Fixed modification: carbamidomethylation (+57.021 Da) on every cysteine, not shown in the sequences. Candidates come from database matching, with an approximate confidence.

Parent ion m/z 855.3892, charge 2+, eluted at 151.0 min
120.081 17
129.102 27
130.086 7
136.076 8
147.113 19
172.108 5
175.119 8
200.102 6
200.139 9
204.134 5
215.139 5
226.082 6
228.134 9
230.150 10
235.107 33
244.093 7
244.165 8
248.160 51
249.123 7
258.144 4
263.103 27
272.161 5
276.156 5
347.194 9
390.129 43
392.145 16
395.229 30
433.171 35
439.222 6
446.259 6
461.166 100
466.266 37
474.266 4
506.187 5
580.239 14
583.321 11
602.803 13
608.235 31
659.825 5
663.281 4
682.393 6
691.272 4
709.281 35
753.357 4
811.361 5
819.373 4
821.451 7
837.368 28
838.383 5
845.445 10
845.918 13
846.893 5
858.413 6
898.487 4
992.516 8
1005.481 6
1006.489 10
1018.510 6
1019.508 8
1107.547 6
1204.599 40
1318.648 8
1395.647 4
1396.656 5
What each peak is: 147.113 (y(1) +K); 276.156 (y(2) +E); 347.194 (y(3) +A); 446.259 (y(4) +V); 583.321 (y(5) +H); 682.393 (y(6) +V); 845.445 (y(7) +Y); 992.516 (y(8) +F); 1107.547 (y(9) +D); 1204.599 (y(10) +P); 602.803 (y(10)++); 1318.648 (y(11) +N); 659.825 (y(11)++); 263.103 (b(2) +DF); 392.145 (b(3) +E); 506.187 (b(4) +N); 129.102 (y(1)-H2O); 130.086 (y(1)-NH3); 258.144 (y(2)-H2O); 235.107 (a(2)); 120.081 (imm F); 136.076 (imm Y)
Best match: DFENPDFYVHVAEK, probable
Calculated mass: 1708.7733 Da
Mass error: -5.5 ppm
Neutral mass: 1708.764 Da
Residues the ladder does not order: D1-F2

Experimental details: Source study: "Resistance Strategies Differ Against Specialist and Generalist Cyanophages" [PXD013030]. The sample: organism: Synechococcus; treatment: cyanophage infection. Digestion: trypsin. How were the spectra acquired? On Q Exactive, using HCD.